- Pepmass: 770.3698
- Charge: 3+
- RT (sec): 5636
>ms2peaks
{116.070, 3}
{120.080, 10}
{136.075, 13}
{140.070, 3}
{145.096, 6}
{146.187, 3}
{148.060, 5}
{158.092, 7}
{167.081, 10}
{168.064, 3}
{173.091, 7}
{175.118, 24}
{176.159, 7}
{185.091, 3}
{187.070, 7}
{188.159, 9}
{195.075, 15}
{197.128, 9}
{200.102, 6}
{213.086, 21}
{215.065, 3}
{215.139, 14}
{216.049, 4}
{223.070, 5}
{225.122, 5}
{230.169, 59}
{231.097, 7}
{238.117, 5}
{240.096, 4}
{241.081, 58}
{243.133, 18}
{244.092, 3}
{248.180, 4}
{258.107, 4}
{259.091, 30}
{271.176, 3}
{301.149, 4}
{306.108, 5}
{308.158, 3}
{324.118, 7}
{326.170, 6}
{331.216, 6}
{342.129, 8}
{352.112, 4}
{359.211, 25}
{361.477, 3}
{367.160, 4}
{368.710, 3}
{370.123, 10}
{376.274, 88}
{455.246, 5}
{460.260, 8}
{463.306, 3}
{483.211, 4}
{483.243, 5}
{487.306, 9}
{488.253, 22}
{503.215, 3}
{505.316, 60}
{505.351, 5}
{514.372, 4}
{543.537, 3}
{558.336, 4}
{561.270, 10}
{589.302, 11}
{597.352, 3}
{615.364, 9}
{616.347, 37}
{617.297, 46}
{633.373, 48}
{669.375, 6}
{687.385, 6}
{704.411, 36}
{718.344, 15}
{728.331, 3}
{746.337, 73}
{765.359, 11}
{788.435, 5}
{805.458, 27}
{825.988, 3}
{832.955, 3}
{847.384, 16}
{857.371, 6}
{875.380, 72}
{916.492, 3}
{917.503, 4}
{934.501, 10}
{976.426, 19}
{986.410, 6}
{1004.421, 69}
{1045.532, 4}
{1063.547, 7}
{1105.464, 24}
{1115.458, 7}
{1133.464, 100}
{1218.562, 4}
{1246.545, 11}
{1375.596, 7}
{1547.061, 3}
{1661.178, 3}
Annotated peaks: 145.096 internal TA-CO, 173.091 internal TA, 200.102 internal AQ, 213.086 internal ET-H2O, 215.139 internal EL-CO, 225.122 internal EL-H2O, 230.169 whole tag, 231.097 internal ET, 240.096 internal QE-H2O, 241.081 internal EE-H2O, 243.133 internal EL, 258.107 internal QE, 259.091 internal EE, 301.149 internal TAQ, 331.216 a1, 359.211 b1, 376.274 y1, 460.260 a2, 487.306 y2-H2O, 488.253 b2, 505.316 y2, 589.302 a3, 615.364 y3-H2O, 616.347 y3-NH3, 617.297 b3, 633.373 y3, 687.385 y4-NH3, 704.411 y4, 718.344 a4, 728.331 b4-H2O, 746.337 b4, 788.435 y5-NH3, 805.458 y5, 847.384 a5, 857.371 b5-H2O, 875.380 b5, 916.492 y6-H2O, 917.503 y6-H2O 13C, 934.501 y6, 976.426 a6, 986.410 b6-H2O, 1004.421 b6, 1045.532 y7-H2O, 1063.547 y7, 1105.464 a7, 1115.458 b7-H2O, 1133.464 b7, 1246.545 b8, 1375.596 b9
Top hit: (tmt)-EEEEEEELEETAQEK(tmt)
Certainty: 99%
Runners-up: none close
Elemental formula: C90[13C]8H155N19[15N]2O42 | Theoretical neutral mass: 2308.0848 Da | Mass error: +1.2 ppm | Intensity explained: 79% | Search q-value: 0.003 | Protein: U3 small nucleolar RNA-interacting protein 2 (RRP9, O43818) | Taxon: Homo sapiens | Observed mass: 2308.088 Da | Specificity: one end was not made by the enzyme | Stretches of unproven order: none

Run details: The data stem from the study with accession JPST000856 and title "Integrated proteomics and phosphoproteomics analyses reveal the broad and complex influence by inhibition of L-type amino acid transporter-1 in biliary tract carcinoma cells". The sample was sourced from Homo sapiens. Sample details: strain: KKU-213; material: biliary tract cancer cells; extract: whole proteome. Cleavage enzyme: trypsin. MS used: Q Exactive.